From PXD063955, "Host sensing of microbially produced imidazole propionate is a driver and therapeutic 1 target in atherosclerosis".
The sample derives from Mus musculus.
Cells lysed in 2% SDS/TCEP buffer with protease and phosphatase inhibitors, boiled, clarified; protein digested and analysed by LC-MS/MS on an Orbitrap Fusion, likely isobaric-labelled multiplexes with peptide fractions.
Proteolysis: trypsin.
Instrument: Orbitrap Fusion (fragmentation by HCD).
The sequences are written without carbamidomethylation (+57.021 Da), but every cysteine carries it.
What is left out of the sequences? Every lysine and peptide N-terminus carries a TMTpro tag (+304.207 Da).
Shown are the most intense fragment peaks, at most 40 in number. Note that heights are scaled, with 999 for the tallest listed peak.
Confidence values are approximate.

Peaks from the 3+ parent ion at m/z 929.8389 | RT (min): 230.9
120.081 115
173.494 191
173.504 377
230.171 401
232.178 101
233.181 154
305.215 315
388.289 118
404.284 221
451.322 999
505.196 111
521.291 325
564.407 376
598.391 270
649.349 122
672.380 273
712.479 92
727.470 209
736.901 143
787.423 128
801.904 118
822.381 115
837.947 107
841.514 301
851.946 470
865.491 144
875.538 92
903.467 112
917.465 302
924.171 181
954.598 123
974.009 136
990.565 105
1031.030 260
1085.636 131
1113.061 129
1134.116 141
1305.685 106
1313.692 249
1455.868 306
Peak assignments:
| m/z | ion |
|---|---|
| 120.081 | imm F |
| 305.215 | intact tag |
| 451.322 | y1 |
| 672.380 | y8++ |
| 787.423 | b11++ |
| 841.514 | y4 |
| 851.946 | b12++ |
| 924.171 | parent-NH3+++ |
| 974.009 | b14++ |
| 990.565 | b6 |
| 1085.636 | y6 |
Likeliest peptide: IRETGERPSNEEIMRFSK
How sure: 0.90
Formula: C107[13C]14H201N31[15N]4O37S
Monoisotopic mass: 2786.4994 Da
Matched intensity: 36%
From protein: Mitochondrial proton/calcium exchanger protein (Letm1, Q9Z2I0)
Observed mass: 2786.495 Da
Order taken from the database: I1-E6, R7-N10, I13-M14, R15-S17